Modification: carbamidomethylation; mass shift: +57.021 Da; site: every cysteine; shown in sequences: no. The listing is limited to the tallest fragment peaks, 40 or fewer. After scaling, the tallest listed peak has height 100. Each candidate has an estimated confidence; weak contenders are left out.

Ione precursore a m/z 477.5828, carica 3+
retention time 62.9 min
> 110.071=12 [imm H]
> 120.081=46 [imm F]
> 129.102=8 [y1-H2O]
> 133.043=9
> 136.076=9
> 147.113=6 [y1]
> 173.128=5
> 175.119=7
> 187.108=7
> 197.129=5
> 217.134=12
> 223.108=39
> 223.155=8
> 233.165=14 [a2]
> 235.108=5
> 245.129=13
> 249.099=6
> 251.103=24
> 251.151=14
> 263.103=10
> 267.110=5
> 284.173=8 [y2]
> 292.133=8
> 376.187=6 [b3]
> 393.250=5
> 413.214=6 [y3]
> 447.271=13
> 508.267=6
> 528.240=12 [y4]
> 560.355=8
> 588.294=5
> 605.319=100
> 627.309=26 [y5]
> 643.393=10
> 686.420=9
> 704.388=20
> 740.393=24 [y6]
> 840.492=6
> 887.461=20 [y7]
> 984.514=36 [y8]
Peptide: LFDAPFIVDEHK (0.99)
Mass error: +1.7 ppm | Matched intensity: 38% | Bonds covered: 9 of 11 | Measured neutral mass: 1429.727 Da | Order not fixed by the main ion series: L1-D3

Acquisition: The digest was prepared with trypsin. Source instrument: Orbitrap Exploris 480.